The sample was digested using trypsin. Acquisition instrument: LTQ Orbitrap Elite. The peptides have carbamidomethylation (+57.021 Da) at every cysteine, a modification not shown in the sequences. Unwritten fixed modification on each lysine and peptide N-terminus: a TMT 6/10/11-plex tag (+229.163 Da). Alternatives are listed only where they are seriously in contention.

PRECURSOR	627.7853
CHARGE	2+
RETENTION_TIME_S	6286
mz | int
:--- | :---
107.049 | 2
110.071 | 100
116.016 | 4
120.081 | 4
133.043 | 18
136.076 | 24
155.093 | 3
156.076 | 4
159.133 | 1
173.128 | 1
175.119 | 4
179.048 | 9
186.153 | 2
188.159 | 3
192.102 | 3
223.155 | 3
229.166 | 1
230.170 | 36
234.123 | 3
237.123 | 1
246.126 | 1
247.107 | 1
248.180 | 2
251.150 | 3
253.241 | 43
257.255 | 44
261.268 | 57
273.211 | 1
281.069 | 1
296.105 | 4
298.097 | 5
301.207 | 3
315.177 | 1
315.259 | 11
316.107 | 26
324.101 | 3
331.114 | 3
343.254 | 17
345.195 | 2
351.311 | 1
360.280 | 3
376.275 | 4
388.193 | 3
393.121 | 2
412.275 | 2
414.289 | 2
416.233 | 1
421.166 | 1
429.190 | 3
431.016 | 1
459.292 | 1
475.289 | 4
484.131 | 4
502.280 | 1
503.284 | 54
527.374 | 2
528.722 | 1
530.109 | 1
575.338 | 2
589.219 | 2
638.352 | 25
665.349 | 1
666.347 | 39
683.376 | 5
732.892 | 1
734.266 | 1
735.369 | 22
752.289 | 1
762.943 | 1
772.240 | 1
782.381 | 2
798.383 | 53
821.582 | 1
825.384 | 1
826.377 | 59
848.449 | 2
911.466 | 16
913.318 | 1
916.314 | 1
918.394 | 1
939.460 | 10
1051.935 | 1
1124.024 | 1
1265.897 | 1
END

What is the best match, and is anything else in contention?
1) ICYCLHC | strong, 95%

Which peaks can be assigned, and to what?
179.048 = y1+, 316.107 = y2+, 429.190 = y3+, 589.219 = y4+, 752.289 = y5+, 343.254 = b1+, 503.284 = b2+, 666.347 = b3+, 826.377 = b4+, 939.460 = b5+, 298.097 = y2-H2O+, 315.259 = a1+, 475.289 = a2+, 638.352 = a3+, 798.383 = a4+, 911.466 = a5+, 223.155 = internal LH-CO, 251.150 = internal LH, 296.105 = internal CY-CO, 324.101 = internal CY, 484.131 = internal CYC, 110.071 = Imm-H, 133.043 = Imm-C(cam), 136.076 = Imm-Y, 230.170 = cleaved tag

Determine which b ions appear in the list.
b1, b2, b3, b4 and b5.

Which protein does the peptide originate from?
Myticin C (mync_MYTGA, A7DWX0), residues 52 to 58; the same sequence is also encoded elsewhere (other genes: 73).